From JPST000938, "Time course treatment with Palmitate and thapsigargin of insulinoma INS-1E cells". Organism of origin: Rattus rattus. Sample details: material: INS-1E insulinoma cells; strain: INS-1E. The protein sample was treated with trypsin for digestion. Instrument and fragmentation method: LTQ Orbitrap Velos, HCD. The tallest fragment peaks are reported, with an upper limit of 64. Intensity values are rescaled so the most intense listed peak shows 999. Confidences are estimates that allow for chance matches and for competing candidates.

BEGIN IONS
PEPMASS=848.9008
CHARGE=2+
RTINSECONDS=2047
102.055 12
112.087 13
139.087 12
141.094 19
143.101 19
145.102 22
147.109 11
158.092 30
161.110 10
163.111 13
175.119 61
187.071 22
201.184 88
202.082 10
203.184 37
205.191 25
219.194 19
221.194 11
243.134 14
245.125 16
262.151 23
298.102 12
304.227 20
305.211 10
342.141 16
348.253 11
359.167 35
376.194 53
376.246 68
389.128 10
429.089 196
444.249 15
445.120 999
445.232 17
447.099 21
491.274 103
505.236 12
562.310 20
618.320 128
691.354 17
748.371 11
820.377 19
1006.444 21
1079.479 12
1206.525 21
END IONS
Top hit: [+304.2054]-ADAEGESDLENSR
Confidence in the match: very strong, 99%
Modified residues: an iTRAQ 8-plex tag on the N-terminus
Formula: C60[13C]7H109N20[15N]O30
Monoisotopic mass: 1695.7854 Da
Precursor error: +0.9 ppm
Matched intensity: 30%
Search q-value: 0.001
Order not shown by the fragments: S7-D8
Matched peaks:
- 618.320: y5
- 491.274: b2
- 376.246: b1
- 175.119: y1
- 376.194: y3
- 359.167: y3-NH3
- 158.092: y1-NH3
- 262.151: y2
- 1006.444: y9
- 1206.525: y11
- 562.310: b3
- 820.377: y7
- 691.354: b4
- 245.125: y2-NH3
- 112.087: R-NH3 immonium
- 1079.479: b8
- 102.055: E immonium
- 505.236: y4
- 348.253: a1
- 748.371: b5
- 305.211: whole tag
- 389.128: int(GESD)